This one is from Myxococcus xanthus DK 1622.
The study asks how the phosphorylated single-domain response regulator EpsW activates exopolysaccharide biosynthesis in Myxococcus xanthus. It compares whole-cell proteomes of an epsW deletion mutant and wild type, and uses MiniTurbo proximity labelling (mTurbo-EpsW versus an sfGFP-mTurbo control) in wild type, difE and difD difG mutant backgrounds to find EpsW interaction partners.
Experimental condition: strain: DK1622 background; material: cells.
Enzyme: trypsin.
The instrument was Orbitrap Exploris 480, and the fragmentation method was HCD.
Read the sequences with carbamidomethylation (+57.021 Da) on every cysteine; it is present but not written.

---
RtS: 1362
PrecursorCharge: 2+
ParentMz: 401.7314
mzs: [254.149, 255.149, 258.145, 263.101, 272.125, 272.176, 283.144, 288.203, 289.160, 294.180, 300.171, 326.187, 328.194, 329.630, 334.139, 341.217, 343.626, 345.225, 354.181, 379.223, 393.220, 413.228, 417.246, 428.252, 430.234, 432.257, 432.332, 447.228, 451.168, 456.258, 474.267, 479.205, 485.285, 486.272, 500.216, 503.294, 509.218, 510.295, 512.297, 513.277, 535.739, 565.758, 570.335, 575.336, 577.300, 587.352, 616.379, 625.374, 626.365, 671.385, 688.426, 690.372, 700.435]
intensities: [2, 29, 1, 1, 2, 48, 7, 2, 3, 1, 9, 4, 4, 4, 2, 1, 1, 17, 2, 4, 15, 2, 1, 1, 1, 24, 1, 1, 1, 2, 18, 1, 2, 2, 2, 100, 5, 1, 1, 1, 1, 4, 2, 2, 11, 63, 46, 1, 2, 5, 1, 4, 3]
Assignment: WLASLGR, probability 98%
Mods: none
Formula: C37H59N11O9
Precursor error: -1.8 ppm
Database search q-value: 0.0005
Source protein: Protein translocase subunit SecY (secY, Q1D755)
Fragment ions: y3 +LGR = 345.225 | y4 +S = 432.257 | y5 +A = 503.294 | y6 +L = 616.379 | b2 +WL = 300.171 | y3-NH3 = 328.194 | y5-H2O = 485.285 | y5-NH3 = 486.272 | a2 = 272.176 | precursor-NH3++ = 393.220 | int. SLG = 258.145